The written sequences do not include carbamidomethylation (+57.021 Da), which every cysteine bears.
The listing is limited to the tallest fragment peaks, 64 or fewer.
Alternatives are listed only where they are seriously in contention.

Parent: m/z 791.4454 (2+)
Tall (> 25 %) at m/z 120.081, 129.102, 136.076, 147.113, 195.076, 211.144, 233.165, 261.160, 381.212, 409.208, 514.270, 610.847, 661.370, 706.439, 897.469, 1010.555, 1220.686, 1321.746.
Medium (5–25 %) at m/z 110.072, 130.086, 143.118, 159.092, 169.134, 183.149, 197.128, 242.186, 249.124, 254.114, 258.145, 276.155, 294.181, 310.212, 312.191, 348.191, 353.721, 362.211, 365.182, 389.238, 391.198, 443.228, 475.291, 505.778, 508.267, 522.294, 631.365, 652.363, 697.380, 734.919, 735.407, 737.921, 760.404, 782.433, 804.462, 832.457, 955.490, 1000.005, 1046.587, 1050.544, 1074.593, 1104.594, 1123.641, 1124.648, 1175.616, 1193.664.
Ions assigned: imm. H at 110.072, imm. F at 120.081, y1-H2O at 129.102, y1-NH3 at 130.086, y1 at 147.113, internal PL-CO at 183.149, internal PL at 211.144, a2 at 233.165, internal FT at 249.124, y2-H2O at 258.145, b2 at 261.160, y2 at 276.155, internal TPL-H2O at 294.181, internal TPL at 312.191, b3 at 362.211, y3 at 389.238, y8(2+) at 505.778, y10(2+) at 610.847, y5 at 631.365, y11-H2O(2+) at 652.363, y11(2+) at 661.370, y12(2+) at 734.919, y6 at 760.404, precursor-H2O(2+) at 782.433, b7-H2O at 804.462, y7 at 897.469, y8 at 1010.555, b9-H2O at 1046.587, y9 at 1123.641, y9 isotope at 1124.648, b10 at 1193.664, y10 at 1220.686, y11 at 1321.746
Rank 1: IFTPLLHQ[+0.9840]IELEK (near certain, 99%)
Formula: C75H120N16O21
Theoretical neutral mass: 1580.8814 Da
Explained intensity: 63%
Cleavages seen: 11 of 12
Protein match: Glucose-6-phosphate 1-dehydrogenase (G6PD, P11413)
Location: 464-476
Observed mass: 1580.876 Da

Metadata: The sample was obtained from Homo sapiens. Experimental condition: run type: fraction series; strain: MHCC97H; material: cells; health: hepatocellular carcinoma; method: Q Exactive, data-dependent LC-MS/MS; fraction: fraction 12. Fragmentation was done with HCD.